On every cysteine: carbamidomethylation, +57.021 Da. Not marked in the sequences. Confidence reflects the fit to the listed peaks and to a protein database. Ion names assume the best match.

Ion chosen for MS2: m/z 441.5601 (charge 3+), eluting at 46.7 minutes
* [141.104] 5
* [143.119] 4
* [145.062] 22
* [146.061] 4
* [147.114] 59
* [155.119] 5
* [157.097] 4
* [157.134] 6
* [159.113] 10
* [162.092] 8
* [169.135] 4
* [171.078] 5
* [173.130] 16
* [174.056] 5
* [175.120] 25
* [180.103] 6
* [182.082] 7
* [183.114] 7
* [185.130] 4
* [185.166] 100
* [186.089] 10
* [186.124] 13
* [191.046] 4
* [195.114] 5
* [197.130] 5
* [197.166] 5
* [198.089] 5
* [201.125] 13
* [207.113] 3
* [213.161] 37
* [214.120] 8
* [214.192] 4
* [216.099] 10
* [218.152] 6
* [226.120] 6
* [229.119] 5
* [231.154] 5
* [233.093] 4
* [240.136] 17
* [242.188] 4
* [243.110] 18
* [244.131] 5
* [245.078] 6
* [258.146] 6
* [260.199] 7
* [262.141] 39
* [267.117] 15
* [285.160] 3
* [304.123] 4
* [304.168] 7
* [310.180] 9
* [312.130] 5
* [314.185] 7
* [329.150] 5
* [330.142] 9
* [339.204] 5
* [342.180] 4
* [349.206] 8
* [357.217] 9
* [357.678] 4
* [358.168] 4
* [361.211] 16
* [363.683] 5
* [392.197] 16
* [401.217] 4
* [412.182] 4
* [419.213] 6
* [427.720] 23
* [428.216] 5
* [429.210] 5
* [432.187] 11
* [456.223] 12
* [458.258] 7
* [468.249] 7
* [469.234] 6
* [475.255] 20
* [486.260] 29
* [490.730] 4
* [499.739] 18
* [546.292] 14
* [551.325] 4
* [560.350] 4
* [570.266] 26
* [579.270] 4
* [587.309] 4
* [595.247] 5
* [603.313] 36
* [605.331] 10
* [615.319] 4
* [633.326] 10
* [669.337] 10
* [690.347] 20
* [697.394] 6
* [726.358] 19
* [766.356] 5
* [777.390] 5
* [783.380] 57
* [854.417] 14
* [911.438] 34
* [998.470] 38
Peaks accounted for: 147.114: y1+ | 198.089: internal SGA-H2O | 214.192: a2+ | 216.099: internal SGA | 242.188: b2+ | 243.110: internal GAN | 244.131: y2-H2O+ | 262.141: y2+ | 285.160: internal ANV | 329.150: internal NVD | 330.142: internal SGAN | 339.204: b3-H2O+ | 342.180: internal GANV | 357.217: b3+ | 361.211: y3+ | 419.213: y8++ | 468.249: b4-H2O+ | 469.234: b4-NH3+ | 475.255: y4+ | 486.260: b4+ | 546.292: y5+ | 603.313: y6+ | 605.331: a5+ | 615.319: b5-H2O+ | 633.326: b5+ | 690.347: y7+ | 777.390: b7+
Shortlist: {"KLDEFSGANVDK": "99%"}
Modified residues: none
Precursor error: +5.3 ppm
Cleavages seen: 10 of 11
Taxon: Bombyx mori
Observed mass: 1321.658 Da
Order not fixed by the main ion series: K1-L2
Probable co-eluting peptide: IVLSGAGGVEHER/3 at m/z 441.91, with 175.120: y1+ | 213.161: b2+ | 570.266: y4+ | 669.337: y5+ | 726.358: y6+ | 783.380: y7+ | 854.417: y8+ | 911.438: y9+ | 998.470: y10+

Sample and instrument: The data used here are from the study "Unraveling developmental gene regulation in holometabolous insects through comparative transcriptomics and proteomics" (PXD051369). Source organism: Bombyx mori. Sample conditions: material: whole animal; time: egg, freshly laid (white); stage: egg. The proteins were cleaved with trypsin. Acquisition details: instrument Orbitrap Exploris 480, fragmentation HCD.